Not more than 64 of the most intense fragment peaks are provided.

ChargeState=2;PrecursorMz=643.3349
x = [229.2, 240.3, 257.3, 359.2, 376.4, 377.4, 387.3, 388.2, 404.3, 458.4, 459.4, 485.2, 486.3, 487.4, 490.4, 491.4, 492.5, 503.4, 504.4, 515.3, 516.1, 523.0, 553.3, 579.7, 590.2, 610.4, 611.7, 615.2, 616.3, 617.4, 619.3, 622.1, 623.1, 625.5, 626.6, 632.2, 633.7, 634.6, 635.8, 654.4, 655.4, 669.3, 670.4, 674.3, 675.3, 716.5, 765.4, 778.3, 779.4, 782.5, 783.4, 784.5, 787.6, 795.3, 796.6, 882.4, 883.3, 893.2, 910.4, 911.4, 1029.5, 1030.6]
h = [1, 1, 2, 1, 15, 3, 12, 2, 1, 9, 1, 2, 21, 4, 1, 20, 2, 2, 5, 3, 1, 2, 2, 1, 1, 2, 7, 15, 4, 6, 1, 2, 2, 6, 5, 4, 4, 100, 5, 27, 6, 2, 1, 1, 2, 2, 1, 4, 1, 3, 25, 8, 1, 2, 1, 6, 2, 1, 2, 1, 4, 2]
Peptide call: QQFVEYDK[+229.1629]
Chance of being right: 0.99
Modified residues: a TMT 6/10/11-plex tag on K8
Formula: C56[13C]4H89N12[15N]O18
Monoisotopic mass: 1284.6553 Da
Precursor mass error: -0.0 ppm
Cleavages seen: 5 of 7
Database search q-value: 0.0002
Source protein: Reticulocalbin-2 (Rcn2, Q8BP92)
Measured neutral mass: 1284.655 Da
Order not fixed by the main ion series: F3-V4
Matched peaks:
* 376.4 = y1 +K[+229.1629]
* 491.4 = y2 +D
* 654.4 = y3 +Y
* 783.4 = y4 +E
* 1029.5 = y6 +FV
* 515.3 = y6++
* 632.2 = b5
* 910.4 = b7 +YD
* 387.3 = b3-NH3
* 486.3 = b4-NH3
* 615.2 = b5-NH3
* 778.3 = b6-NH3
* 634.6 = parent-H2O++
* 377.4 = y1 isotope
* 388.2 = b3-NH3 isotope
* 487.4 = b4-NH3 isotope
* 492.5 = y2 isotope
* 616.3 = b5-NH3 isotope
* 655.4 = y3 isotope
* 779.4 = b6-NH3 isotope
* 784.5 = y4 isotope
* 911.4 = b7 isotope
* 1030.6 = y6 isotope

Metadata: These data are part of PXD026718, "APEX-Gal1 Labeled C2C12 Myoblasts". Sample organism: Mus musculus. Recorded for this sample: strain: C2C12; material: myoblast cells; treatment: APEX-galectin-1 proximity labeling; extract: streptavidin enrichment of biotinylated proteins. Proteins were subjected to digestion with trypsin. Mass spectrometer Orbitrap Fusion, fragmentation CID. Fragment tolerance: 0.5 m/z.